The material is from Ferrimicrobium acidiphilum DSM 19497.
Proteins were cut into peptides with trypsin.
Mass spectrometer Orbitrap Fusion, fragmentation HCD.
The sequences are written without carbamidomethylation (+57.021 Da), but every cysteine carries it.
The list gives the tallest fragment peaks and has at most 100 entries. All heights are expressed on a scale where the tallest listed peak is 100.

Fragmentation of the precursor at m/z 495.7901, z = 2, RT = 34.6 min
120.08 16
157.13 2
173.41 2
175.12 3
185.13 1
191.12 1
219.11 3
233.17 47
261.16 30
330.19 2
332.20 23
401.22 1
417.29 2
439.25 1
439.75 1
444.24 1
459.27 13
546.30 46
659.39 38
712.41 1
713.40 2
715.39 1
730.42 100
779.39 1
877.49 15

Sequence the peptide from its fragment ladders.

A neutral mass of 989.566 Da follows from the precursor at m/z 495.7901 with charge 2+.

y series, C-terminal end first, starting from the mass of water plus a proton (19.018):
y1 175.12: +156.10 = R
y? 459.27: +284.15 = a gap that fits Q + R (order open)
y? 546.30: +87.03 = S
y? 659.39: +113.09 = L/I
y? 730.42: +71.03 = A
y? 877.49: +147.07 = F
Interval from the last y ion to the full peptide (MH+): 113.08 = L/I

Starting from a proton (1.007), the b series reads from the N-terminus:
b2 261.16: +260.15 = a gap that fits F + L/I (order open)
b3 332.20: +71.04 = A

These steps get as far as LFALS[284.15 Da]R, leaving the gaps open. I and L are not distinguished.

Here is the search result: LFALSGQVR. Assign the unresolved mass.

284.15 Da is GQV, whose residues add up to 284.148.
Calculated mass 989.566 Da; observed 989.566 Da.

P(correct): 0.99
Peak assignments:
120.08 immonium F
157.13 int AL-CO
175.12 y1
185.13 int AL
191.12 int FA-CO
219.11 int FA
233.17 a2
261.16 b2
330.19 y6^2
332.20 b3
439.25 y8^2
439.75 y8^2+i
459.27 y4
546.30 y5
659.39 y6
712.41 y7-H2O
713.40 y7-NH3
730.42 y7
877.49 y8